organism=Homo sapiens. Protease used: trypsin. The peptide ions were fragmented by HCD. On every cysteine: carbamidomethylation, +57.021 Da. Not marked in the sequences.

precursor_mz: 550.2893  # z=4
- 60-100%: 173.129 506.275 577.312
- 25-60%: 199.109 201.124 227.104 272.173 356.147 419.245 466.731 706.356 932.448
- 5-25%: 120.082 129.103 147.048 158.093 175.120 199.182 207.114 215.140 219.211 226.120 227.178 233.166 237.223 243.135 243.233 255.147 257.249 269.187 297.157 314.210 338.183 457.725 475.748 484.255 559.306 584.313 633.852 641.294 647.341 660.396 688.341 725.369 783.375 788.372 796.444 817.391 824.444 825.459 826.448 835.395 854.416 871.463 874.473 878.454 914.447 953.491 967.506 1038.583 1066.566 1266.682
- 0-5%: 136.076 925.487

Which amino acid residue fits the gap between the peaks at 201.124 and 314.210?
The residue matching the gap of 113.086 is leucine or isoleucine (L/I), residue mass 113.084.

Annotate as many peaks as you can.
y1 +R = 175.120 | y2 +P = 272.173 | y3 +F = 419.245 | y4 +S = 506.275 | y5 +A = 577.312 | y6 +E = 706.356 | y7 +E = 835.395 | y8 +P = 932.448 | y8++ = 466.731 | y16++ = 878.454 | b2 +SL = 201.124 | b3 +L = 314.210 | b8 = 871.463 | b11++ +PQA = 584.313 | b12 +V = 1266.682 | b12++ = 633.852 | y1-NH3 = 158.093 | y2-NH3 = 255.147 | y5-H2O = 559.306 | y6-H2O = 688.341 | y7-H2O = 817.391 | y8-H2O = 914.447 | y8-H2O++ = 457.725 | a2 = 173.129 | PE-CO internal = 199.109 | LL-CO internal = 199.182 | LE-CO internal = 215.140 | PQ internal = 226.120 | PE internal = 227.104 | LL internal = 227.178 | LE internal = 243.135 | PQA internal = 297.157 | PEE internal = 356.147 | imm. F = 120.082

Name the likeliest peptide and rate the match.
SLLEGSQRPQAVPEEASFPR
Confidence: 0.99
Alternatives: n/a

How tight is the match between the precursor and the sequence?
The calculated m/z comes out at 550.2855, for an error of +7.0 ppm.

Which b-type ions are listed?
b2, b3, b8, b11 and b12.

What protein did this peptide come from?
Coiled-coil domain-containing protein 74B (CCDC74B, Q96LY2), residues 298 to 317.

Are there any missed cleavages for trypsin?
Missed sites: 0.